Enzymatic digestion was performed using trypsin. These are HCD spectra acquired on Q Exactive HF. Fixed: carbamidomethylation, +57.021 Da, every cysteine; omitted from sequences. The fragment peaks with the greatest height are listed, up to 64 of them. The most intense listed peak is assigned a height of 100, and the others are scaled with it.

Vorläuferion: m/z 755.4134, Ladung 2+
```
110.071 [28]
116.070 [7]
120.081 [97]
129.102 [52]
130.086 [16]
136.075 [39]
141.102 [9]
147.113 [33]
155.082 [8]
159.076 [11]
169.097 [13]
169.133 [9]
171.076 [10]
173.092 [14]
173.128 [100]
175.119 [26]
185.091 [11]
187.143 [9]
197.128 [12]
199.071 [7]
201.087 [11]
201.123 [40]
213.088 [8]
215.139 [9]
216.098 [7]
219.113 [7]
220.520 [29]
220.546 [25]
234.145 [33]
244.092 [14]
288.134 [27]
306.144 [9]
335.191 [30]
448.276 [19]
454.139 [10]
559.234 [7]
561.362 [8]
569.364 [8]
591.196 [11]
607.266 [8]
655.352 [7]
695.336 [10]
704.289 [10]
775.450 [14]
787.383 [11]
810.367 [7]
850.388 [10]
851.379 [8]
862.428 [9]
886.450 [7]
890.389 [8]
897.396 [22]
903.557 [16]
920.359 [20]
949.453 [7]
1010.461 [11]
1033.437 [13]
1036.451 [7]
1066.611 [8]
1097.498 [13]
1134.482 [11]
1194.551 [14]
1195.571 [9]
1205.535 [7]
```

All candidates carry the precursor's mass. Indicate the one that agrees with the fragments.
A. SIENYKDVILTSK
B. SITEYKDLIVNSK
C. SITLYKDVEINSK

Candidate A: SIENYKDVILTSK. Matching the b and y ions to the spectrum gives 13 for A, 4 for B and 4 for C.

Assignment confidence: firm
Peak labels: 147.11 = y1 | 234.15 = y2 | 335.19 = y3 | 448.28 = y4 | 561.36 = y5 | 775.45 = y7 | 903.56 = y8 | 1066.61 = y9 | 655.35 = y11^2 | 201.12 = b2 | 607.27 = b5 | 850.39 = b7 | 949.45 = b8 | 129.10 = y1-H2O | 130.09 = y1-NH3 | 173.13 = a2 | 136.08 = imm(Y)